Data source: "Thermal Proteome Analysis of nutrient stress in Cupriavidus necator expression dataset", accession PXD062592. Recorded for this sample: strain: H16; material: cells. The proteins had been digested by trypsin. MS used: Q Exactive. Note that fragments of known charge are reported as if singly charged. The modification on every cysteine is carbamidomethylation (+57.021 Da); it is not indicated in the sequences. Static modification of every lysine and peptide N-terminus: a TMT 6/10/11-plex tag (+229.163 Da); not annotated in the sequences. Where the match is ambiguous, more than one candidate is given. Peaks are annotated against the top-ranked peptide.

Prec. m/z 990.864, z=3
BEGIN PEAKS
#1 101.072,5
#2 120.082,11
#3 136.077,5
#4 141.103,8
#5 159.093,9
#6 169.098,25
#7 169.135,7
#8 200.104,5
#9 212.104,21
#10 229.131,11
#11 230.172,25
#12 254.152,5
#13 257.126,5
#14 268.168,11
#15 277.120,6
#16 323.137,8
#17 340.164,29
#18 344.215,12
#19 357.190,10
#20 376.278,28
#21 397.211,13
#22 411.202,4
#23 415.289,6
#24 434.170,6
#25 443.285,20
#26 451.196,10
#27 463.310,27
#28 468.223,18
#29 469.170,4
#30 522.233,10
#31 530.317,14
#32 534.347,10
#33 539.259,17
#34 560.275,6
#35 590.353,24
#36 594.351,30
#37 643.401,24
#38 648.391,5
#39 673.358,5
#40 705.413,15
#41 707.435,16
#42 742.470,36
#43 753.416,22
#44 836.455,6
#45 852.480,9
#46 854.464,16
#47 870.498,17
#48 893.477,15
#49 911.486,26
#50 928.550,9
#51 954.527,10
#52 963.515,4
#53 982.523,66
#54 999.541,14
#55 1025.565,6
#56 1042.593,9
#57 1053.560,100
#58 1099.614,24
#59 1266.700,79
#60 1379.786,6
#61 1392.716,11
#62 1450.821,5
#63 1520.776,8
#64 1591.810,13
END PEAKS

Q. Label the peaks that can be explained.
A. y1 at 376.278, y2 at 463.310, y3 at 594.351, y4 at 707.435, y5 at 870.498, y6 at 999.541, y9 at 1266.700, y10 at 1379.786, y11 at 1450.821, b1 at 344.215, b2 at 443.285, b3 at 590.353, b4 at 753.416, b5 at 854.464, b6 at 911.486, b7 at 982.523, b8 at 1053.560, b11 at 1392.716, b12 at 1520.776, b13 at 1591.810, y5-H2O at 852.480, b5-H2O at 836.455, b6-H2O at 893.477, a2 at 415.289, a7 at 954.527, a8 at 1025.565, internal AP-CO at 141.103, internal AP at 169.098, internal QA at 200.104, internal PN at 212.104, internal QQ-CO at 229.131, internal QQ at 257.126, internal PAV at 268.168, internal PNQ at 340.164, internal PAVE at 397.211, internal APNQ at 411.202, internal PNQQ at 468.223, internal PNQQA at 539.259, internal PAVEY at 560.275, internal PAVEYL at 673.358, immonium Q at 101.072, immonium F at 120.082, immonium Y at 136.077, tag ion at 230.172

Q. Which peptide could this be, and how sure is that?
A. NVFYTGAAPNQQAIPAVEYLMSK 99%

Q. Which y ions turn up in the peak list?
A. y1, y2, y3, y4, y5, y6, y9, y10 and y11.

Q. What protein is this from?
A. Putative branched-chain amino acid transport protein (ABC superfamily, peri_bind) (CNECB9_4980021, A0A1K0IN95), residues 140 to 162 (not unique: other genes encoding it, 2).

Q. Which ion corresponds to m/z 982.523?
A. That's b7 at m/z 982.523, in other words the first 7 residues (NVFYTGA), charge 1+.